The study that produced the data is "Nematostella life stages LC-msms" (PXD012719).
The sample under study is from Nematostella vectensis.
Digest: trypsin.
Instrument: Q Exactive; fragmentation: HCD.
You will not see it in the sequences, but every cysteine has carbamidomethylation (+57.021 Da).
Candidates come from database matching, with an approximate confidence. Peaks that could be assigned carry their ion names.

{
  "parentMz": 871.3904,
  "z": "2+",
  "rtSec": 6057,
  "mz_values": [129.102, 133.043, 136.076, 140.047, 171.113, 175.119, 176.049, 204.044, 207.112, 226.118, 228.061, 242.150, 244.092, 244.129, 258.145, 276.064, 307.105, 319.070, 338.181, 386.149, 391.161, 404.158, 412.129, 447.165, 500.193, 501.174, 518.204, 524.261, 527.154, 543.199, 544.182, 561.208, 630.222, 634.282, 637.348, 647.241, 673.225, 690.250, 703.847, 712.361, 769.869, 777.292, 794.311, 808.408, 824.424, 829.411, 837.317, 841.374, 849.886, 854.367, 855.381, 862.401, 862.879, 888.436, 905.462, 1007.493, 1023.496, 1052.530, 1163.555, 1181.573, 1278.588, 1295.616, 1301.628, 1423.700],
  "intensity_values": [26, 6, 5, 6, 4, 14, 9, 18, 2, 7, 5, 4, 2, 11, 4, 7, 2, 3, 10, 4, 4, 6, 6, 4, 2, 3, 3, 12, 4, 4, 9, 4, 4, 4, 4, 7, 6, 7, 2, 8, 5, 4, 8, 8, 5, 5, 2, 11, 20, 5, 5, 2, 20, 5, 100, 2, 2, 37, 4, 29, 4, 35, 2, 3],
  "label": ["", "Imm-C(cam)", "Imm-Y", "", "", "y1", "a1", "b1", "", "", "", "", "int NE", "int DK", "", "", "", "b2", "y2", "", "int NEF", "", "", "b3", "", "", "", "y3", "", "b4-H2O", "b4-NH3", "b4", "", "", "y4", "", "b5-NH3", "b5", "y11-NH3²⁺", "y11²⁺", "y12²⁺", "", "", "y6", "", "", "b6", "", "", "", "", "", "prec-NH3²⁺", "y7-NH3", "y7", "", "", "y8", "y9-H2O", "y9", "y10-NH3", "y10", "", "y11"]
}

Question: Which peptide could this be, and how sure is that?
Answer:
- (+43.01)-CDKNEFPGNLWYR	90%

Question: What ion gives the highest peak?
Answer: You are looking at y7 at m/z 905.462, which corresponds to the last 7 residues (PGNLWYR), charge 1+.

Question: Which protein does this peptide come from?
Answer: UMOD/GP2/OIT3-like D8C domain-containing protein (NEMVEDRAFT_v1g239785, A7RPI3), residues 70 to 82; the same sequence is also encoded elsewhere (other genes: 2).

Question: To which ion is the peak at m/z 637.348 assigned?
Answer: The peak at m/z 637.348 is y4: the last 4 residues (LWYR), charge 1+.